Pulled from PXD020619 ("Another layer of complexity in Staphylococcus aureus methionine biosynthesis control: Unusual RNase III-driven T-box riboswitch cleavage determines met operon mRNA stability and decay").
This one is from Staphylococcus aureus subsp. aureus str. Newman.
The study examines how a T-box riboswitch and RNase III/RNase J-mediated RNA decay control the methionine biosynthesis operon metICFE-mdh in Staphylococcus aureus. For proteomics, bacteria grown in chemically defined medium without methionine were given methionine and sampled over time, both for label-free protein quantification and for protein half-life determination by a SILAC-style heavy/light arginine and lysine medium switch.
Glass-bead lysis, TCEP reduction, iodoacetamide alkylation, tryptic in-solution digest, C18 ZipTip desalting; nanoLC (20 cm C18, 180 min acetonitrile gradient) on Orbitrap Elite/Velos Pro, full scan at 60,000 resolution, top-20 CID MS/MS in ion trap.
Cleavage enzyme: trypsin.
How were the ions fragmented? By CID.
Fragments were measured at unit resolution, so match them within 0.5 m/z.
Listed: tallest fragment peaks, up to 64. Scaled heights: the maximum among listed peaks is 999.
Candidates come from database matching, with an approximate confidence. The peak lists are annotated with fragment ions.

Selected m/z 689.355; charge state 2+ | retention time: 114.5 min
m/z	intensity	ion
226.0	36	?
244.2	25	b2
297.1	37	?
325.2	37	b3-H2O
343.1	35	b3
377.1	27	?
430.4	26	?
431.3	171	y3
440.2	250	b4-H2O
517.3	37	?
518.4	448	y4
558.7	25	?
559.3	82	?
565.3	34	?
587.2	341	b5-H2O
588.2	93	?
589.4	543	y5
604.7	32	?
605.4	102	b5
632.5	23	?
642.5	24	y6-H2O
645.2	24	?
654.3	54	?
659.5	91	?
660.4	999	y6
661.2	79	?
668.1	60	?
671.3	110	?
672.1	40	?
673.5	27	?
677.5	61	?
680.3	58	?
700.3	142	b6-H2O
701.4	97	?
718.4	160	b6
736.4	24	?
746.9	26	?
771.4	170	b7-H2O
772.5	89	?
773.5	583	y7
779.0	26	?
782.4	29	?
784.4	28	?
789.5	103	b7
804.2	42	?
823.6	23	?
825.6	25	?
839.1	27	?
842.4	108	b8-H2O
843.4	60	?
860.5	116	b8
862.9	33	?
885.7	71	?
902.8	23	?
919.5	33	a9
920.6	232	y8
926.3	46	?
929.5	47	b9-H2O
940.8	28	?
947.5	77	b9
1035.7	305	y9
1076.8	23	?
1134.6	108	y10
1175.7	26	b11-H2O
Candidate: ENVDFIAASFVR(+10) 99%
Intensity explained: 74% | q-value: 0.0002 | Protein match: Pyruvate kinase (pyk, Q99TG5) | Protein positions: 184-195 | Species: Staphylococcus aureus | Measured neutral mass: 1376.695 Da | Residues the ladder does not order: E1-N2, F10-R12